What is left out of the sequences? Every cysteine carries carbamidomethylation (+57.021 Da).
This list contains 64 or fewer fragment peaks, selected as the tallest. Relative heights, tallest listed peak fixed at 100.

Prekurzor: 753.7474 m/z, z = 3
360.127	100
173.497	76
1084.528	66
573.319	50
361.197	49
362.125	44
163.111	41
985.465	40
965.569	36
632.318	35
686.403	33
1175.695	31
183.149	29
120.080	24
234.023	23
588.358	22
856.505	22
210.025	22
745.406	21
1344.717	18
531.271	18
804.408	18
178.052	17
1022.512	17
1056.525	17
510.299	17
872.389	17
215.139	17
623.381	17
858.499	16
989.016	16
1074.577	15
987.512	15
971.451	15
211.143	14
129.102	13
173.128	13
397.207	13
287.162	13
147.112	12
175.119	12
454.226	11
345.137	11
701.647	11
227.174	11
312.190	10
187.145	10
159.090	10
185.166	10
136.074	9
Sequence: LGIDDDREAVPLTLQIIYSK
P(correct): 90%
Chemical formula: C101H167N25O33
Precursor mass error: +2.0 ppm
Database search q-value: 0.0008
Species: Mus musculus
Peak labels:
y1-18: 129.102
imm Y: 136.074
y1: 147.112
y5^2: 312.190
y3: 397.207
y4: 510.299
y10^2: 588.358
y5: 623.381
y8: 965.569
b9: 985.465
b10: 1084.528
y10: 1175.695

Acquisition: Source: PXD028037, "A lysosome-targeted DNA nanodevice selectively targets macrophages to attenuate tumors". The biological material was derived from Mus musculus. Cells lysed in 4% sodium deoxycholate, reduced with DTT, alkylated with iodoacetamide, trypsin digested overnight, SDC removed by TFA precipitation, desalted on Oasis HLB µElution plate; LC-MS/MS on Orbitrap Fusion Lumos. The peptides come from proteins digested with trypsin. Recorded with HCD fragmentation (instrument: Orbitrap Fusion Lumos).